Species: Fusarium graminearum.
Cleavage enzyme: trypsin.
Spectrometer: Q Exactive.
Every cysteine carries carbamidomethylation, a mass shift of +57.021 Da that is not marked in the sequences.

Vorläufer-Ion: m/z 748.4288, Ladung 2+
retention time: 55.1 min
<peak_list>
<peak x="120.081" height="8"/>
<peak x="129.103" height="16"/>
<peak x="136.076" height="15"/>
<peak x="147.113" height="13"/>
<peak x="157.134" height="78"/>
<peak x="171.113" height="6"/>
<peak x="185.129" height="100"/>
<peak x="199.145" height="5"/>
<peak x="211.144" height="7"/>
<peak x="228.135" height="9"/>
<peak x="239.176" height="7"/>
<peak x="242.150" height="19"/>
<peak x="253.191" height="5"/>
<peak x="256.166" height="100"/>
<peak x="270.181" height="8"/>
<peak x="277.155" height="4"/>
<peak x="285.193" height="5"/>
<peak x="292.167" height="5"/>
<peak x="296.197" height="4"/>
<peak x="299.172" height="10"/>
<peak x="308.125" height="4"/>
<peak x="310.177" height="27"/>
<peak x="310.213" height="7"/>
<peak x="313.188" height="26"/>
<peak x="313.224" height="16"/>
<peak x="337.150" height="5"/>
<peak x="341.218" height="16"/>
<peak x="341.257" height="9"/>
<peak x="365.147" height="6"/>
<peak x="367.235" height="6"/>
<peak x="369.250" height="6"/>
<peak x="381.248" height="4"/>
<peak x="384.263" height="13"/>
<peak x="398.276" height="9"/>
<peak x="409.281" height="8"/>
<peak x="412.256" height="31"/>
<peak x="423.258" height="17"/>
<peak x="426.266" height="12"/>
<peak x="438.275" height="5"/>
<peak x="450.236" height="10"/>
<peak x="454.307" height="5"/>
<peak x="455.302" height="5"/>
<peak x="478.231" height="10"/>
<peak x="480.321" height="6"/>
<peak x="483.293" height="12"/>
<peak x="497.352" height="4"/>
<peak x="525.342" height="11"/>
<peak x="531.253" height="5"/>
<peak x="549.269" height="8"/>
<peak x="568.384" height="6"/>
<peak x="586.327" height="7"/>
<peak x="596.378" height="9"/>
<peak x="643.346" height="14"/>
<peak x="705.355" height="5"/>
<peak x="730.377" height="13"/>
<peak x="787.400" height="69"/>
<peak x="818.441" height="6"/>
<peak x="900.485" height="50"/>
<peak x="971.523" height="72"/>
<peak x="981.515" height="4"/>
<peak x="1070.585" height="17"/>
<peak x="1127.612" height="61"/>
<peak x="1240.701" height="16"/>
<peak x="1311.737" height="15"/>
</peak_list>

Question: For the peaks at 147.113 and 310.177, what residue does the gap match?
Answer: With a residue mass of 163.063, tyrosine (Y) matches the gap of 163.064.

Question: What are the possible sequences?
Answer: AIALGVAIGSGYLYK
Confidence: high, 99%

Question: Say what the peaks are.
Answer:
b2 185.129
b3 256.166
a2 157.134
y9 971.523
y7 787.400
y11 1127.612
y8 900.485
y2 310.177
int. ALG 242.150
y10 1070.585
y3 423.258
y1-H2O 129.103
int. ALGV 341.218
y12 1240.701
Imm-Y 136.076
y13 1311.737
y5 643.346
y6 730.377
y1 147.113
b6 525.342
b7 596.378
a4 341.257
int. GVA 228.135
int. LGV 270.181
y4 586.327
int. GSGY 365.147
int. LG 171.113
a7 568.384
b4 369.250
y2-H2O 292.167
int. SGY 308.125
int. YL 277.155